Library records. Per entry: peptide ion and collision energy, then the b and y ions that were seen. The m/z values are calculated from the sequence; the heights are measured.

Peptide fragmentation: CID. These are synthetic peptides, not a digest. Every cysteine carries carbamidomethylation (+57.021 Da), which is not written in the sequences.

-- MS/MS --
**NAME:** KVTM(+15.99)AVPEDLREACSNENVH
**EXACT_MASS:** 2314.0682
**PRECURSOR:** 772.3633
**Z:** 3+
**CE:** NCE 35
│ m/z │ intensity │ assignment │
│ 228.171 │ 0.01 │ b2 │
│ 255.145 │ 0.02 │ y2 │
│ 274.149 │ 0.01 │ b5^2+ │
│ 329.218 │ 0.01 │ b3 │
│ 350.156 │ 0.02 │ y6^2+ │
│ 369.188 │ 0.04 │ y3 │
│ 372.210 │ 0.01 │ b7^2+ │
│ 430.172 │ 0.01 │ y7^2+ │
│ 476.254 │ 0.02 │ b4 │
│ 494.244 │ 0.01 │ b9^2+ │
│ 498.231 │ 0.01 │ y4 │
│ 530.212 │ 0.02 │ y9^2+ │
│ 547.291 │ 0.02 │ b5 │
│ 608.262 │ 0.02 │ y10^2+ │
│ 612.274 │ 0.03 │ y5 │
│ 646.359 │ 0.18 │ b6 │
│ 664.804 │ 0.87 │ y11^2+ │
│ 693.358 │ 0.05 │ b12^2+ │
│ 699.306 │ 0.07 │ y6 │
│ 722.318 │ 0.12 │ y12^2+ │
│ 728.877 │ 0.09 │ b13^2+ │
│ 743.412 │ 0.04 │ b7 │
│ 808.892 │ 0.07 │ b14^2+ │
│ 835.365 │ 0.76 │ y14^2+ │
│ 852.408 │ 0.03 │ b15^2+ │
│ 859.336 │ 0.03 │ y7 │
│ 872.455 │ 0.04 │ b8 │
│ 884.900 │ 0.14 │ y15^2+ │
│ 909.430 │ 0.09 │ b16^2+ │
│ 920.418 │ 0.15 │ y16^2+ │
│ 930.373 │ 0.03 │ y8 │
│ 973.951 │ 0.13 │ b17^2+ │
│ 987.482 │ 0.56 │ b9 │
│ 993.936 │ 0.07 │ y17^2+ │
│ 1030.972 │ 0.34 │ b18^2+ │
│ 1044.460 │ 0.33 │ y18^2+ │
│ 1059.416 │ 0.04 │ y9 │
│ 1080.507 │ 1.00 │ b19^2+ │
│ 1093.994 │ 0.20 │ y19^2+ │
│ 1100.566 │ 0.02 │ b10 │
│ 1215.517 │ 0.01 │ y10 │
│ 1256.667 │ 0.01 │ b11 │
│ 1328.601 │ 0.02 │ y11 │
│ 1385.709 │ 0.01 │ b12 │
│ 1443.628 │ 0.01 │ y12 │
│ 1456.746 │ 0.01 │ b13 │
│ 1616.777 │ 0.01 │ b14 │
│ 1669.724 │ 0.02 │ y14 │
│ 1703.809 │ 0.01 │ b15 │
│ 1768.792 │ 0.01 │ y15 │
│ 1817.852 │ 0.01 │ b16 │

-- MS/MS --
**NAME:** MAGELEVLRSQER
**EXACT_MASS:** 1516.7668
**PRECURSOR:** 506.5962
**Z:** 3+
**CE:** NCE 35
│ m/z │ intensity │ assignment │
│ 175.119 │ 0.04 │ y1 │
│ 203.085 │ 0.05 │ b2 │
│ 260.106 │ 0.01 │ b3 │
│ 260.130 │ 0.01 │ y4^2+ │
│ 304.162 │ 0.01 │ y2 │
│ 338.180 │ 0.01 │ y5^2+ │
│ 389.149 │ 0.02 │ b4 │
│ 394.722 │ 0.01 │ y6^2+ │
│ 432.220 │ 0.01 │ y3 │
│ 444.257 │ 0.02 │ y7^2+ │
│ 500.268 │ 0.02 │ b9^2+ │
│ 502.233 │ 0.01 │ b5 │
│ 508.778 │ 0.01 │ y8^2+ │
│ 519.252 │ 0.01 │ y4 │
│ 565.320 │ 0.10 │ y9^2+ │
│ 607.814 │ 0.01 │ b11^2+ │
│ 629.841 │ 0.03 │ y10^2+ │
│ 631.276 │ 0.01 │ b6 │
│ 658.352 │ 1.00 │ y11^2+ │
│ 675.353 │ 0.01 │ y5 │
│ 693.870 │ 0.57 │ y12^2+ │
│ 730.344 │ 0.01 │ b7 │
│ 788.437 │ 0.01 │ y6 │
│ 843.428 │ 0.01 │ b8 │
│ 887.506 │ 0.01 │ y7 │

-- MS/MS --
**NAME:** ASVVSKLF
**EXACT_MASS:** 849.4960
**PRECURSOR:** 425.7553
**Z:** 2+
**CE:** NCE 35
│ m/z │ intensity │ assignment │
│ 159.076 │ 0.14 │ b2 │
│ 166.086 │ 0.30 │ y1 │
│ 258.145 │ 0.16 │ b3 │
│ 279.170 │ 0.14 │ y2 │
│ 297.186 │ 0.01 │ y5^2+ │
│ 343.216 │ 0.04 │ b7^2+ │
│ 346.721 │ 0.61 │ y6^2+ │
│ 357.213 │ 0.30 │ b4 │
│ 390.237 │ 0.06 │ y7^2+ │
│ 407.265 │ 0.20 │ y3 │
│ 444.245 │ 0.06 │ b5 │
│ 494.297 │ 0.66 │ y4 │
│ 572.340 │ 0.10 │ b6 │
│ 593.366 │ 1.00 │ y5 │
│ 685.424 │ 0.37 │ b7 │
│ 692.434 │ 0.43 │ y6 │
│ 779.466 │ 0.02 │ y7 │

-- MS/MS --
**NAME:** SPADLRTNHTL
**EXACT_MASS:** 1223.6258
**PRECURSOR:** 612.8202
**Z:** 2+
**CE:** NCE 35
│ m/z │ intensity │ assignment │
│ 185.092 │ 0.01 │ b2 │
│ 233.150 │ 0.04 │ y2 │
│ 256.129 │ 0.02 │ b3 │
│ 370.208 │ 0.03 │ y3 │
│ 371.156 │ 0.14 │ b4 │
│ 371.198 │ 0.14 │ b7^2+ │
│ 371.204 │ 0.14 │ y6^2+ │
│ 427.746 │ 0.04 │ y7^2+ │
│ 484.240 │ 0.04 │ b5 │
│ 484.251 │ 0.04 │ y4 │
│ 485.259 │ 0.04 │ y8^2+ │
│ 496.749 │ 0.32 │ b9^2+ │
│ 520.778 │ 0.07 │ y9^2+ │
│ 547.273 │ 1.00 │ b10^2+ │
│ 569.304 │ 0.08 │ y10^2+ │
│ 585.299 │ 0.06 │ y5 │
│ 640.341 │ 0.05 │ b6 │
│ 741.389 │ 0.06 │ b7 │
│ 741.400 │ 0.06 │ y6 │
│ 854.484 │ 0.16 │ y7 │
│ 855.432 │ 0.14 │ b8 │
│ 969.511 │ 0.03 │ y8 │
│ 992.491 │ 0.08 │ b9 │
│ 1040.548 │ 0.03 │ y9 │
│ 1093.538 │ 0.01 │ b10 │

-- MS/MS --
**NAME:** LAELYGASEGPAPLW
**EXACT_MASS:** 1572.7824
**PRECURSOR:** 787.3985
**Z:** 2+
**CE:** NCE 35
│ m/z │ intensity │ assignment │
│ 314.171 │ 0.04 │ b3 │
│ 318.181 │ 0.01 │ y2 │
│ 415.234 │ 0.37 │ y3 │
│ 427.255 │ 0.05 │ b4 │
│ 486.271 │ 0.01 │ y4 │
│ 583.324 │ 0.07 │ y5 │
│ 590.318 │ 0.16 │ b5 │
│ 640.345 │ 0.30 │ y6 │
│ 647.340 │ 0.04 │ b6 │
│ 718.377 │ 0.85 │ b7 │
│ 769.388 │ 0.35 │ y7 │
│ 805.409 │ 0.06 │ b8 │
│ 856.420 │ 1.00 │ y8 │
│ 927.457 │ 0.04 │ y9 │
│ 934.452 │ 0.23 │ b9 │
│ 984.479 │ 0.23 │ y10 │
│ 991.473 │ 0.06 │ b10 │
│ 1088.526 │ 0.01 │ b11 │
│ 1147.542 │ 0.13 │ y11 │
│ 1159.563 │ 0.56 │ b12 │
│ 1256.616 │ 0.01 │ b13 │
│ 1260.626 │ 0.04 │ y12 │
│ 1369.700 │ 0.28 │ b14 │
│ 1460.706 │ 0.01 │ y14 │

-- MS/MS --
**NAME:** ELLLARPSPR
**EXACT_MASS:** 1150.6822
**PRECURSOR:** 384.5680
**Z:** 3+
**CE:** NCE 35
│ m/z │ intensity │ assignment │
│ 175.119 │ 0.01 │ y1 │
│ 180.106 │ 0.01 │ y3^2+ │
│ 228.632 │ 0.02 │ y4^2+ │
│ 243.134 │ 0.01 │ b2 │
│ 272.172 │ 0.01 │ y2 │
│ 306.682 │ 0.34 │ y5^2+ │
│ 342.201 │ 1.00 │ y6^2+ │
│ 348.724 │ 0.01 │ b6^2+ │
│ 356.218 │ 0.01 │ b3 │
│ 359.204 │ 0.01 │ y3 │
│ 398.743 │ 0.51 │ y7^2+ │
│ 455.285 │ 0.11 │ y8^2+ │
│ 456.257 │ 0.08 │ y4 │
│ 469.302 │ 0.01 │ b4 │
│ 489.293 │ 0.01 │ b9^2+ │
│ 511.827 │ 0.01 │ y9^2+ │
│ 540.339 │ 0.01 │ b5 │
│ 612.358 │ 0.01 │ y5 │
│ 683.395 │ 0.01 │ y6 │
│ 696.440 │ 0.01 │ b6 │
│ 909.563 │ 0.01 │ y8 │

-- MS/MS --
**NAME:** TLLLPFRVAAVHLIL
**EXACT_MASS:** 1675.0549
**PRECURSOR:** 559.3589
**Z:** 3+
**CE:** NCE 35
│ m/z │ intensity │ assignment │
│ 215.139 │ 0.16 │ b2 │
│ 245.186 │ 0.01 │ y2 │
│ 248.168 │ 0.01 │ y4^2+ │
│ 328.223 │ 0.12 │ b3 │
│ 333.221 │ 0.01 │ y6^2+ │
│ 358.270 │ 0.01 │ y3 │
│ 418.274 │ 0.01 │ y8^2+ │
│ 421.268 │ 0.01 │ b7^2+ │
│ 441.307 │ 0.09 │ b4 │
│ 470.803 │ 0.01 │ b8^2+ │
│ 495.329 │ 0.03 │ y4 │
│ 496.324 │ 0.04 │ y9^2+ │
│ 506.321 │ 0.06 │ b9^2+ │
│ 538.360 │ 0.03 │ b5 │
│ 569.858 │ 0.01 │ y10^2+ │
│ 591.374 │ 0.01 │ b11^2+ │
│ 594.397 │ 0.01 │ y5 │
│ 618.385 │ 0.36 │ y11^2+ │
│ 659.903 │ 0.01 │ b12^2+ │
│ 674.927 │ 0.23 │ y12^2+ │
│ 685.428 │ 0.01 │ b6 │
│ 716.445 │ 0.04 │ b13^2+ │
│ 731.469 │ 1.00 │ y13^2+ │
│ 736.472 │ 0.01 │ y7 │
│ 772.987 │ 0.26 │ b14^2+ │
│ 788.011 │ 0.02 │ y14^2+ │
│ 835.540 │ 0.01 │ y8 │
│ 841.529 │ 0.01 │ b7 │
│ 940.598 │ 0.01 │ b8 │
│ 991.641 │ 0.01 │ y9 │
│ 1011.635 │ 0.01 │ b9 │
│ 1082.672 │ 0.01 │ b10 │
│ 1138.709 │ 0.01 │ y10 │
│ 1181.740 │ 0.01 │ b11 │
│ 1235.762 │ 0.01 │ y11 │
│ 1318.799 │ 0.01 │ b12 │

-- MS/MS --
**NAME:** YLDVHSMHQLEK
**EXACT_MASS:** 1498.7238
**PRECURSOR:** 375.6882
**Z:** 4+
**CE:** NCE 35
│ m/z │ intensity │ assignment │
│ 147.113 │ 0.05 │ y1 │
│ 195.123 │ 0.01 │ y3^2+ │
│ 218.790 │ 0.01 │ y5^3+ │
│ 259.153 │ 0.03 │ y4^2+ │
│ 262.471 │ 0.01 │ y6^3+ │
│ 276.155 │ 0.01 │ y2 │
│ 277.155 │ 0.08 │ b2 │
│ 314.658 │ 0.02 │ b5^2+ │
│ 327.682 │ 0.01 │ y5^2+ │
│ 328.485 │ 0.05 │ b8^3+ │
│ 337.168 │ 0.07 │ y8^3+ │
│ 358.174 │ 0.04 │ b6^2+ │
│ 370.190 │ 0.01 │ y9^3+ │
│ 371.171 │ 0.01 │ b9^3+ │
│ 389.239 │ 0.03 │ y3 │
│ 392.182 │ 0.10 │ b3 │
│ 393.202 │ 0.03 │ y6^2+ │
│ 408.533 │ 0.88 │ y10^3+ │
│ 408.866 │ 0.88 │ b10^3+ │
│ 423.694 │ 0.01 │ b7^2+ │
│ 436.718 │ 0.18 │ y7^2+ │
│ 446.227 │ 1.00 │ y11^3+ │
│ 451.880 │ 0.04 │ b11^3+ │
│ 491.250 │ 0.01 │ b4 │
│ 492.224 │ 0.04 │ b8^2+ │
│ 505.248 │ 0.11 │ y8^2+ │
│ 517.298 │ 0.04 │ y4 │
│ 554.782 │ 0.06 │ y9^2+ │
│ 556.253 │ 0.01 │ b9^2+ │
│ 612.296 │ 0.06 │ y10^2+ │
│ 628.309 │ 0.01 │ b5 │
│ 654.357 │ 0.01 │ y5 │
│ 668.838 │ 0.01 │ y11^2+ │
│ 715.341 │ 0.01 │ b6 │
│ 785.397 │ 0.01 │ y6 │
│ 846.381 │ 0.01 │ b7 │
│ 872.429 │ 0.01 │ y7 │
│ 983.440 │ 0.01 │ b8 │
│ 1009.488 │ 0.01 │ y8 │

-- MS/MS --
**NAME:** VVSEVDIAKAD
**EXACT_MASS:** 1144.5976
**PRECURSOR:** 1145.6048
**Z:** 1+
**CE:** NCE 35
│ m/z │ intensity │ assignment │
│ 333.177 │ 0.01 │ y3 │
│ 404.214 │ 0.06 │ y4 │
│ 415.219 │ 0.03 │ b4 │
│ 514.287 │ 0.02 │ b5 │
│ 517.298 │ 0.08 │ y5 │
│ 629.314 │ 0.15 │ b6 │
│ 632.325 │ 0.08 │ y6 │
│ 731.393 │ 0.03 │ y7 │
│ 742.398 │ 0.17 │ b7 │
│ 813.435 │ 0.25 │ b8 │
│ 860.436 │ 0.02 │ y8 │
│ 941.530 │ 0.08 │ b9 │
│ 947.468 │ 0.06 │ y9 │
│ 1012.567 │ 1.00 │ b10 │
│ 1046.536 │ 0.01 │ y10 │

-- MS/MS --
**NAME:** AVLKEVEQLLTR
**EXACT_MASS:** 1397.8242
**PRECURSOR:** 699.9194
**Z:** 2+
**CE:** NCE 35
│ m/z │ intensity │ assignment │
│ 276.167 │ 0.10 │ y2 │
│ 284.197 │ 0.05 │ b3 │
│ 380.222 │ 0.01 │ y6^2+ │
│ 385.226 │ 0.03 │ b7^2+ │
│ 389.251 │ 0.13 │ y3 │
│ 412.292 │ 0.05 │ b4 │
│ 449.256 │ 0.01 │ b8^2+ │
│ 494.277 │ 0.01 │ y8^2+ │
│ 502.335 │ 0.12 │ y4 │
│ 505.798 │ 0.01 │ b9^2+ │
│ 541.334 │ 0.19 │ b5 │
│ 558.325 │ 0.29 │ y9^2+ │
│ 562.340 │ 0.01 │ b10^2+ │
│ 614.867 │ 0.43 │ y10^2+ │
│ 630.393 │ 0.33 │ y5 │
│ 640.403 │ 0.16 │ b6 │
│ 664.401 │ 0.07 │ y11^2+ │
│ 759.436 │ 0.38 │ y6 │
│ 769.445 │ 0.19 │ b7 │
│ 858.504 │ 0.56 │ y7 │
│ 897.504 │ 0.04 │ b8 │
│ 987.547 │ 1.00 │ y8 │
│ 1010.588 │ 0.06 │ b9 │
│ 1115.642 │ 0.23 │ y9 │
│ 1123.672 │ 0.11 │ b10 │
│ 1224.720 │ 0.04 │ b11 │
│ 1228.726 │ 0.08 │ y10 │
│ 1327.794 │ 0.01 │ y11 │

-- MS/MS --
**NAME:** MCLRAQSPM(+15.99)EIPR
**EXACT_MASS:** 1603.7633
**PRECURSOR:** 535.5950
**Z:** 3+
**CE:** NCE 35
│ m/z │ intensity │ assignment │
│ 175.119 │ 0.06 │ y1 │
│ 193.132 │ 0.01 │ y3^2+ │
│ 272.172 │ 0.08 │ y2 │
│ 281.135 │ 0.02 │ b4^2+ │
│ 292.078 │ 0.17 │ b2 │
│ 331.171 │ 0.03 │ y5^2+ │
│ 379.697 │ 0.66 │ y6^2+ │
│ 380.683 │ 0.31 │ b6^2+ │
│ 385.256 │ 0.09 │ y3 │
│ 405.162 │ 0.06 │ b3 │
│ 423.213 │ 0.18 │ y7^2+ │
│ 424.199 │ 0.09 │ b7^2+ │
│ 472.726 │ 0.05 │ b8^2+ │
│ 487.242 │ 0.07 │ y8^2+ │
│ 514.298 │ 0.35 │ y4 │
│ 522.761 │ 0.02 │ y9^2+ │
│ 546.243 │ 0.03 │ b9^2+ │
│ 561.264 │ 0.04 │ b4 │
│ 600.811 │ 0.22 │ y10^2+ │
│ 610.765 │ 0.06 │ b10^2+ │
│ 632.301 │ 0.06 │ b5 │
│ 657.353 │ 1.00 │ y11^2+ │
│ 661.334 │ 0.08 │ y5 │
│ 667.307 │ 0.03 │ b11^2+ │
│ 737.369 │ 0.69 │ y12^2+ │
│ 758.387 │ 0.20 │ y6 │
│ 760.359 │ 0.16 │ b6 │
│ 845.419 │ 0.09 │ y7 │
│ 847.391 │ 0.29 │ b7 │
│ 944.444 │ 0.01 │ b8 │
│ 973.477 │ 0.01 │ y8 │
│ 1044.514 │ 0.01 │ y9 │
│ 1091.479 │ 0.01 │ b9 │

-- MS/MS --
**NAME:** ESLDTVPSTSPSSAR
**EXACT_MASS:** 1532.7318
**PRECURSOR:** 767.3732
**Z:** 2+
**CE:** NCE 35
│ m/z │ intensity │ assignment │
│ 217.082 │ 0.01 │ b2 │
│ 246.156 │ 0.01 │ y2 │
│ 330.166 │ 0.01 │ b3 │
│ 333.188 │ 0.01 │ y3 │
│ 353.180 │ 0.01 │ y7^2+ │
│ 420.220 │ 0.01 │ y4 │
│ 445.193 │ 0.02 │ b4 │
│ 445.222 │ 0.02 │ y9^2+ │
│ 517.273 │ 0.04 │ y5 │
│ 545.280 │ 0.01 │ y11^2+ │
│ 546.241 │ 0.02 │ b5 │
│ 602.794 │ 0.01 │ y12^2+ │
│ 604.305 │ 0.04 │ y6 │
│ 645.309 │ 0.26 │ b6 │
│ 659.336 │ 0.01 │ y13^2+ │
│ 705.353 │ 0.01 │ y7 │
│ 742.362 │ 0.01 │ b7 │
│ 792.385 │ 0.02 │ y8 │
│ 829.394 │ 0.01 │ b8 │
│ 889.437 │ 1.00 │ y9 │
│ 930.441 │ 0.02 │ b9 │
│ 988.506 │ 0.05 │ y10 │
│ 1017.474 │ 0.01 │ b10 │
│ 1089.553 │ 0.02 │ y11 │
│ 1114.526 │ 0.01 │ b11 │
│ 1201.558 │ 0.01 │ b12 │
│ 1204.580 │ 0.02 │ y12 │
│ 1288.590 │ 0.01 │ b13 │
│ 1359.627 │ 0.01 │ b14 │

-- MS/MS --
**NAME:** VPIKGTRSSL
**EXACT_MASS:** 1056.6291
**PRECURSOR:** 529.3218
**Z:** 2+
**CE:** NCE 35
│ m/z │ intensity │ assignment │
│ 197.128 │ 0.08 │ b2 │
│ 219.134 │ 0.01 │ y2 │
│ 282.161 │ 0.01 │ y5^2+ │
│ 298.692 │ 0.01 │ b6^2+ │
│ 306.166 │ 0.01 │ y3 │
│ 310.213 │ 0.07 │ b3 │
│ 374.719 │ 0.10 │ y7^2+ │
│ 376.742 │ 0.02 │ b7^2+ │
│ 420.259 │ 0.01 │ b8^2+ │
│ 431.261 │ 0.11 │ y8^2+ │
│ 438.307 │ 0.08 │ b4 │
│ 462.267 │ 0.04 │ y4 │
│ 463.775 │ 0.16 │ b9^2+ │
│ 479.788 │ 1.00 │ y9^2+ │
│ 495.329 │ 0.02 │ b5 │
│ 563.315 │ 0.03 │ y5 │
│ 596.377 │ 0.01 │ b6 │
│ 620.336 │ 0.49 │ y6 │
│ 748.431 │ 0.29 │ y7 │
│ 752.478 │ 0.01 │ b7 │
│ 839.510 │ 0.01 │ b8 │
│ 861.515 │ 0.15 │ y8 │
│ 926.542 │ 0.01 │ b9 │
│ 958.568 │ 0.02 │ y9 │